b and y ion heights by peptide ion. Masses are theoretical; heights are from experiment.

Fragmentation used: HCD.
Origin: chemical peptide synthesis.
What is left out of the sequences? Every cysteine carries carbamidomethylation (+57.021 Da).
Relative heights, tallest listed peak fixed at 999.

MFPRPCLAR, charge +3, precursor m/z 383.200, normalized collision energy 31
175.119	160	y1
246.156	20	y2
279.116	20	b2
308.665	40	y5++
386.716	50	y6++
435.242	999	y7++
508.777	240	y8++
519.271	20	y4
616.324	360	y5

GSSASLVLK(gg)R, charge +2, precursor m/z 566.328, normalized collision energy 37
145.061	70	b2
175.119	290	y1
232.093	40	b3
303.130	30	b4
390.162	20	b5
417.257	190	y2
530.341	659	y3
629.409	929	y4
742.493	579	y5
829.525	999	y6
900.562	220	y7
987.595	120	y8

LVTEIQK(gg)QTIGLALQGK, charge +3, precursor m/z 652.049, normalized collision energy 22
204.134	30	y2
213.160	250	b2
314.207	30	b3
332.193	30	y3
400.255	30	y8++
443.250	60	b4
445.277	50	y4
450.779	10	y9++
514.809	10	y10++
516.314	110	y5
527.798	20	b8++
556.334	50	b5
578.322	60	b9++
629.398	60	y6
634.864	50	b10++
635.878	80	y11++
663.375	10	b11++
684.393	40	b6
686.420	509	y7
699.907	110	y12++
719.917	10	b12++
755.435	10	b13++
756.449	110	y13++
799.504	110	y8
820.970	100	y14++
871.494	999	y15++
900.551	100	y9
921.028	50	y16++
926.531	20	b7
1028.610	30	y10
1054.589	10	b8
1155.637	30	b9

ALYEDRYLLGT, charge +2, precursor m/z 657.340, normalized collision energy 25
120.066	140	y1
177.087	370	y2
185.128	250	b2
290.171	140	y3
348.192	70	b3
403.255	20	y4
456.217	70	b7++
477.234	80	b4
512.759	190	b8++
565.280	180	y9++
566.318	20	y5
569.301	90	b9++
597.811	60	b10++
621.822	10	y10++
722.420	40	y6
748.362	60	b6
837.446	160	y7
911.426	250	b7
966.489	330	y8
1024.510	999	b8
1129.552	619	y9
1137.594	769	b9
1194.615	130	b10

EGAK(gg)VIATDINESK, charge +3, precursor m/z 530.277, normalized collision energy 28
147.113	40	y1
187.071	30	b2
234.145	160	y2
300.161	20	b5++
363.187	60	y3
392.222	20	b7++
403.698	150	y7++
439.217	60	y8++
477.230	340	y4
500.246	70	b4
590.314	490	y5
599.315	340	b5
666.362	70	y11++
705.341	669	y6
712.399	160	b6
730.391	40	y13++
783.436	100	b7
806.389	999	y7
877.426	979	y8
990.510	90	y9
999.511	30	b9